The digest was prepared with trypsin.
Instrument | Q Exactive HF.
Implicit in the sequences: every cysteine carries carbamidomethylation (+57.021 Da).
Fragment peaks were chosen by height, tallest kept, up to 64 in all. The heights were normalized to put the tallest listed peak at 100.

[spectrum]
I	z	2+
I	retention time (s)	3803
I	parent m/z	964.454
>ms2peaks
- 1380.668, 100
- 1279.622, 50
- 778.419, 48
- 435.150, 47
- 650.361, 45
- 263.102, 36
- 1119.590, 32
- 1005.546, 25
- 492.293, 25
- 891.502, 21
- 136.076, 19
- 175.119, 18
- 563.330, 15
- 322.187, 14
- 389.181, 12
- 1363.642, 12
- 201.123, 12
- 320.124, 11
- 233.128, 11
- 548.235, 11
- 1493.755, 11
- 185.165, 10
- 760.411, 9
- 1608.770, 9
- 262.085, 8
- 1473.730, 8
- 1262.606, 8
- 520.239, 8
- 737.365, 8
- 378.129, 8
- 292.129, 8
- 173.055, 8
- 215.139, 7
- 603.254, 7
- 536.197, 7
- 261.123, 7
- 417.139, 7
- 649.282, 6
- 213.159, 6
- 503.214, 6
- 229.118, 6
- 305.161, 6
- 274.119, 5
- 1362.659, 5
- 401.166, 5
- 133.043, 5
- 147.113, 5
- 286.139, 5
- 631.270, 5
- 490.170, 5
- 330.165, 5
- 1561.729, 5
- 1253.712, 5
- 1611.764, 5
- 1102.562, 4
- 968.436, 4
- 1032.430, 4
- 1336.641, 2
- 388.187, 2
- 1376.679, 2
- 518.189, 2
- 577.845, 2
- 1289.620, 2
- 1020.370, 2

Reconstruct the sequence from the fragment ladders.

Precursor at m/z 964.454 and 2+, hence neutral mass 1926.893 Da.

y ladder from the C-terminus, baseline water + proton = 19.018:
y1 175.119: +156.101 = R
y2 322.187: +147.068 = F
y4 492.293: +170.106 = perhaps A + V, or G + L/I (order unknown)
y5 563.330: +71.037 = A
y6 650.361: +87.031 = S
y7 778.419: +128.058 = Q
y8 891.502: +113.083 = L/I
y9 1005.546: +114.044 = N
y10 1119.590: +114.044 = N
y11 1279.622: +160.032 = C(+57.02)
y12 1380.668: +101.046 = T
y13 1493.755: +113.087 = L/I
y14 1608.770: +115.015 = D
What remains between the final y ion and the whole peptide (MH+)? 319.13 = residues not identified by this step

Reading from the N-terminal end, the b series starts at a proton (1.007):
b2 173.055: +172.048 = perhaps D + G (order unknown)
b3 320.124: +147.069 = F
b4 435.150: +115.026 = D
b5 548.235: +113.085 = L/I
b6 649.282: +101.047 = T

These steps get as far as <172.048>FDLTCNNLQSA<170.106>FR, leaving the gaps open. Read L as L or I.

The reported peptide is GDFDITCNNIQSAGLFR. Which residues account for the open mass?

172.048 Da is GD, whose residues add up to 172.048.
170.106 Da is GL, whose residues add up to 170.106.
Peptide mass: 1926.889 Da (calculated).

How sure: 99%
Marked peaks: {"imm C(cam)": 133.043, "b2": 173.055, "y1": 175.119, "internal DI-CO": 201.123, "internal IT": 215.139, "internal DI": 229.118, "internal TC": 262.085, "internal DF": 263.102, "a3": 292.129, "y2-NH3": 305.161, "b3": 320.124, "y2": 322.187, "internal DIT": 330.165, "internal DFD": 378.129, "b4-H2O": 417.139, "b4": 435.150, "internal TCNN": 490.170, "y4": 492.293, "a5": 520.239, "b5": 548.235, "y5": 563.330, "b6-H2O": 631.270, "b6": 649.282, "y6": 650.361, "y7-H2O": 760.411, "y7": 778.419, "y8": 891.502, "y9": 1005.546, "b9-NH3": 1020.370, "y10-NH3": 1102.562, "y10": 1119.590, "y11": 1279.622, "y12-H2O": 1362.659, "y12-NH3": 1363.642, "y12": 1380.668, "y13": 1493.755, "y14": 1608.770}